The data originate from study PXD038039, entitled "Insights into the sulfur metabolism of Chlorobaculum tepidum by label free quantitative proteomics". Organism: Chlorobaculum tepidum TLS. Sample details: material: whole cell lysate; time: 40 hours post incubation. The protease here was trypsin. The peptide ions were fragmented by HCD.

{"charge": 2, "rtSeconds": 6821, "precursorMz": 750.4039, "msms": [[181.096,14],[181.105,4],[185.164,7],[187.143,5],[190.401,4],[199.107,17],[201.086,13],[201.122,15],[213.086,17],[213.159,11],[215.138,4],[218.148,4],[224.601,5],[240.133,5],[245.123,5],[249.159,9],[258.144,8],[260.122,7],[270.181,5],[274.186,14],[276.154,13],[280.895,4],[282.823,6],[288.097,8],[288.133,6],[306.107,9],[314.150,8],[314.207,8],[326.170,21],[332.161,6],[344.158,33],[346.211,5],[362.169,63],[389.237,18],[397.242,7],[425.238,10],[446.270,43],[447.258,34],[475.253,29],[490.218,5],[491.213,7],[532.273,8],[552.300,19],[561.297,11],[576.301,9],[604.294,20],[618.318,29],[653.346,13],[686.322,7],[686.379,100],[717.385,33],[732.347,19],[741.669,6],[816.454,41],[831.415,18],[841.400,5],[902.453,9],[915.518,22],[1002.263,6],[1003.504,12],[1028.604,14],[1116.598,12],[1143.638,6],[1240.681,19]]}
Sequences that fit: {"SATPDLVVVGN[+0.9840]AISR": "98%"}
Precursor error: -3.9 ppm
Bond coverage: 9 of 14
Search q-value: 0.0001
From protein: UDP-N-acetylmuramate:L-alanyl-gamma-D-glutamyl-meso-diaminopimelate ligase (mpl, Q8KCE3)
Residues: 61-75
Protein's organism: Chlorobaculum tepidum
Observed mass: 1498.793 Da
Residues whose order the peaks leave open: S1-T3, A12-R15
Peak identities: 446.27 y4, 816.45 y8, 717.39 y7, 618.32 y6, 915.52 y9, 326.17 int(PDL), 1240.68 y12, 1028.60 y10, 561.30 y5, 425.24 int(PDLV), 260.12 b3, 1143.64 y11, 245.12 y2-NH3